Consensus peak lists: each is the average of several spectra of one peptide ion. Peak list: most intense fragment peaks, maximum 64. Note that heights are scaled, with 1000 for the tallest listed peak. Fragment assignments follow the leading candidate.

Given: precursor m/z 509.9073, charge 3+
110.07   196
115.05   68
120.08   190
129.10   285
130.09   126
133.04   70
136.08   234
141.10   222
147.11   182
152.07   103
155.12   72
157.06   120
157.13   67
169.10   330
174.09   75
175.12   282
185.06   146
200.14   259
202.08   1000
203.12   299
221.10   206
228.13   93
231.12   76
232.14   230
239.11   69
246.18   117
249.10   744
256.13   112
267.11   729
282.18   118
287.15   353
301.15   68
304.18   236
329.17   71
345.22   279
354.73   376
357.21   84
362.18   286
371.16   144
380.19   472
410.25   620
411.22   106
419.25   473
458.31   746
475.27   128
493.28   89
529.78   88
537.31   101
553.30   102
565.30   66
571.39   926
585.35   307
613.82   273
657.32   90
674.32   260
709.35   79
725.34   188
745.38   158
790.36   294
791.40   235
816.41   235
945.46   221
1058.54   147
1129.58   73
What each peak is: 147.11 is y(1); 246.18 is y(2); 553.30 is y(4); 725.34 is y(6); 304.18 is b(2); 674.32 is b(6); 129.10 is y(1)-18; 130.09 is y(1)-17; 287.15 is b(2)-17; 120.08 is imm. F; 136.08 is imm. Y
Interpretation: FRPGTDEGDYQ[Oxidation]VK
Match confidence: 90%
Elemental formula: C66H98N18O24 | Calculated mass: 1526.7001 Da | Matched intensity: 15% | Bonds covered: 6 of 12 | Protein: Translation initiation factor IF-3 (infC, P0A707)

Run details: The specimen is from Escherichia coli. For these spectra the fragmentation method was HCD.